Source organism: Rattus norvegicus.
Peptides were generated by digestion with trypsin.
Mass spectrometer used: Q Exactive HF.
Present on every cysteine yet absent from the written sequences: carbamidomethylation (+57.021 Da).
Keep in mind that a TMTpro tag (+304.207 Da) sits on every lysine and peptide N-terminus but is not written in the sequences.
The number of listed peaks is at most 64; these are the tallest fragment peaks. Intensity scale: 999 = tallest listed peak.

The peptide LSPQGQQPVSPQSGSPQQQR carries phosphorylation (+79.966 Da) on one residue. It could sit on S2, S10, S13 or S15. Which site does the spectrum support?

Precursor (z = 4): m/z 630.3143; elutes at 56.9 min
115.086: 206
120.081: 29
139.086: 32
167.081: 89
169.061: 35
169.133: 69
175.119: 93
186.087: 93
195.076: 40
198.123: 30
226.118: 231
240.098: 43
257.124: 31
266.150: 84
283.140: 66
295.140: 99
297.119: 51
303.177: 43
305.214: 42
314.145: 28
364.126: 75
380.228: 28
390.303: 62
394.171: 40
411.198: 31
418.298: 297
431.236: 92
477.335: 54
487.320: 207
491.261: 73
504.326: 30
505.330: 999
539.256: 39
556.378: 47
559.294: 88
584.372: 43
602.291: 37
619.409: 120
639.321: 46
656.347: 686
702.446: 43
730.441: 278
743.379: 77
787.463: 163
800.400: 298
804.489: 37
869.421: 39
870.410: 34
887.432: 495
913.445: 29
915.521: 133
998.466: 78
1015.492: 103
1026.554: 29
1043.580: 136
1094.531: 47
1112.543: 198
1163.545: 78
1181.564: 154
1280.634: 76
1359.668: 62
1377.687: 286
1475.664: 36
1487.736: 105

The ion evidence from y8 at 887.432, y9 at 1015.492 and y10 at 1112.543 matches a modified S10 and not a modification on S13. The fragment evidence, y7 at 800.400, y8 at 887.432 and y10 at 1112.543, agrees with S10 but not with S15. The site that agrees with b2 at 505.330, b4 at 730.441 and b5 at 787.463 is S10 and not S2. Position of the modification: S10. Written out: LSPQGQQPVS(ph)PQSGSPQQQR.

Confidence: 0.99
What each peak is:
| m/z | ion |
|---|---|
| 175.119 | y1 |
| 186.087 | internal QG |
| 198.123 | internal PQ-CO |
| 226.118 | internal PQ |
| 257.124 | internal QQ |
| 283.140 | internal PQG |
| 303.177 | y2 |
| 305.214 | intact tag |
| 314.145 | internal QGQ |
| 364.126 | internal PVS(ph) |
| 390.303 | a1 |
| 411.198 | internal PQGQ |
| 418.298 | b1 |
| 431.236 | y3 |
| 477.335 | a2 |
| 487.320 | b2-H2O |
| 505.330 | b2 |
| 539.256 | internal PQGQQ |
| 559.294 | y4 |
| 584.372 | b3-H2O |
| 639.321 | y5-NH3 |
| 656.347 | y5 |
| 702.446 | a4 |
| 730.441 | b4 |
| 743.379 | y6 |
| 787.463 | b5 |
| 800.400 | y7 |
| 869.421 | y8-H2O |
| 870.410 | y8-NH3 |
| 887.432 | y8 |
| 915.521 | b6 |
| 998.466 | y9-NH3 |
| 1015.492 | y9 |
| 1026.554 | b7-NH3 |
| 1043.580 | b7 |
| 1094.531 | y10-H2O |
| 1112.543 | y10 |
| 1181.564 | y11-H3PO4 |
| 1280.634 | y12-H3PO4 |
| 1377.687 | y13-H3PO4 |
| 1475.664 | y13 |